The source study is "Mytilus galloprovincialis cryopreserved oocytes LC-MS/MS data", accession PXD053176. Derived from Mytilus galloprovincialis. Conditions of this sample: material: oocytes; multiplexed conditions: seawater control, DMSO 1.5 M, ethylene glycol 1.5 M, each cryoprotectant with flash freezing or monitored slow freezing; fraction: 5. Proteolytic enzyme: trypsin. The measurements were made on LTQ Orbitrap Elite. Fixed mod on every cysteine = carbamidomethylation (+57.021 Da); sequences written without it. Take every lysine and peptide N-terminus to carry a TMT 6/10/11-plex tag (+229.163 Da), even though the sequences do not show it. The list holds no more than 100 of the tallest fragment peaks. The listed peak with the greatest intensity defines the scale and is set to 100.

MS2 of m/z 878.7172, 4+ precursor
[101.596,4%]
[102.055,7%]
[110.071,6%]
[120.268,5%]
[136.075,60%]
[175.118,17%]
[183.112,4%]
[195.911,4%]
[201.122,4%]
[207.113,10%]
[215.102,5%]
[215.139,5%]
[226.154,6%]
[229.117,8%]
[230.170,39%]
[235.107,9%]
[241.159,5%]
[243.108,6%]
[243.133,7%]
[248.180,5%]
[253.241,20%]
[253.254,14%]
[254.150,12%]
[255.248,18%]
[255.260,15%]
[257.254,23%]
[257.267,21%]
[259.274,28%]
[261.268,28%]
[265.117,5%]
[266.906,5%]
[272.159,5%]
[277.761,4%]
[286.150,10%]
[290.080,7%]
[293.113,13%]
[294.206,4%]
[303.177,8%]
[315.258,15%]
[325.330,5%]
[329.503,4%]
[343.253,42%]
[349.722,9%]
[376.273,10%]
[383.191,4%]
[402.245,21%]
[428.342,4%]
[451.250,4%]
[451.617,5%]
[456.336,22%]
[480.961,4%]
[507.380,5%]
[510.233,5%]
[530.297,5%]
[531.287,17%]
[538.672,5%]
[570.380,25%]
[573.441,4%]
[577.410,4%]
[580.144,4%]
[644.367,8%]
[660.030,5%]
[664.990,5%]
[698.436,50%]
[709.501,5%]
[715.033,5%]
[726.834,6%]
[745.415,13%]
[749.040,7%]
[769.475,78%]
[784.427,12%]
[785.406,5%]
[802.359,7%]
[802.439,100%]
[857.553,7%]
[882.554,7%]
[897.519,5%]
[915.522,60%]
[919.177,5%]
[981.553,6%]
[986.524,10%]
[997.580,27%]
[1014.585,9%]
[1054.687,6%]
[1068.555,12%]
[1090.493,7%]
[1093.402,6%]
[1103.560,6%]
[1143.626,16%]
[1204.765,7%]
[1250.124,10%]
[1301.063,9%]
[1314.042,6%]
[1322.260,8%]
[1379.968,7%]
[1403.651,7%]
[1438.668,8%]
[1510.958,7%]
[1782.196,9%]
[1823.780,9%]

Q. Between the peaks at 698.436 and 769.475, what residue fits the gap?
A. Observed difference: 71.039. Matching residue: alanine (A). Residue mass: 71.037.

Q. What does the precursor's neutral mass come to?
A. Using (m/z − 1.00728) × 4, the mass is 3510.840 Da.

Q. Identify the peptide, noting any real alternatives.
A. IINQAIDVDNKCEYAYEVLGTLEVQR, probability 99%

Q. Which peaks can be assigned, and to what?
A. y1 +R 175.12, y2 +Q 303.18, y3 +V 402.25, y4 +E 531.29, y5 +L 644.37, y6 +T 745.42, y7 +G 802.44, y8 +L 915.52, y9 +V 1014.59, y10 +E 1143.63, b1 +I 343.25, b2 +I 456.34, b3 +N 570.38, b4 +Q 698.44, b5 +A 769.48, b6 +I 882.55, b7 +D 997.58, b13^2 986.52, y2-17 286.15, y7-18 784.43, y7-17 785.41, y8-18 897.52, a1 315.26, a2 428.34, ID-28 internal 201.12, YA-28 internal 207.11, DV internal 215.10, TL internal 215.14, ID internal 229.12, YA internal 235.11, NQ internal 243.11, LE internal 243.13, LGT-18 internal 254.15, EY-28 internal 265.12, LGT internal 272.16, CE internal 290.08, EY internal 293.11, imm(E) 102.06, imm(Y) 136.08, cleaved tag 230.17